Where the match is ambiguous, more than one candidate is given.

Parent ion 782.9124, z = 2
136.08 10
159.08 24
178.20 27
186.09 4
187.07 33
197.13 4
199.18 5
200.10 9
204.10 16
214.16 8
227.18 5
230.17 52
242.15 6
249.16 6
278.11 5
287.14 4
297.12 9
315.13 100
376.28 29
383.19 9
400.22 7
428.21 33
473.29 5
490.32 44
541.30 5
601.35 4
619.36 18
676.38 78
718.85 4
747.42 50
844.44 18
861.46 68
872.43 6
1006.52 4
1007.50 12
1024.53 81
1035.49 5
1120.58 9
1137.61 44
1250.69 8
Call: DAQILYNAGENK[TMT6plex]
Posterior probability: 99%
Alternatives: n/a
Mods: a TMT 6/10/11-plex tag on K12
Precursor error: +0.4 ppm
Backbone bonds with an ion: 10 of 11
Protein: Annexin A3 (Anxa3, O35639)
Neutral mass: 1563.810 Da
Residues whose order the peaks leave open: D1-A2
Identified fragments: 136.08: Imm-Y | 159.08: a2+ | 186.09: int. NA | 187.07: b2+ | 199.18: int. IL-CO | 200.10: int. AQ | 214.16: int. QI-CO | 227.18: int. IL | 230.17: tag ion | 242.15: int. QI | 278.11: int. YN | 287.14: a3+ | 297.12: b3-H2O+ | 315.13: b3+ | 376.28: y1+ | 400.22: a4+ | 428.21: b4+ | 473.29: y2-NH3+ | 490.32: y2+ | 541.30: b5+ | 601.35: y3-H2O+ | 619.36: y3+ | 676.38: y4+ | 747.42: y5+ | 844.44: y6-NH3+ | 861.46: y6+ | 1006.52: y7-H2O+ | 1007.50: y7-NH3+ | 1024.53: y7+ | 1120.58: y8-NH3+ | 1137.61: y8+ | 1250.69: y9+

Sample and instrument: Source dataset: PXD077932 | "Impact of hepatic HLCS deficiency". The sample analysed here came from Mus musculus. Experimental condition: run type: fraction series; material: liver; genotype: Hlcs floxed; time: 24 h fasted; tmt mix: eGFP-injected control and iCre-injected Hlcs liver knockout; fraction: 11. Digestion enzyme: trypsin. MS2 spectra: HCD, acquired on Orbitrap Fusion Lumos.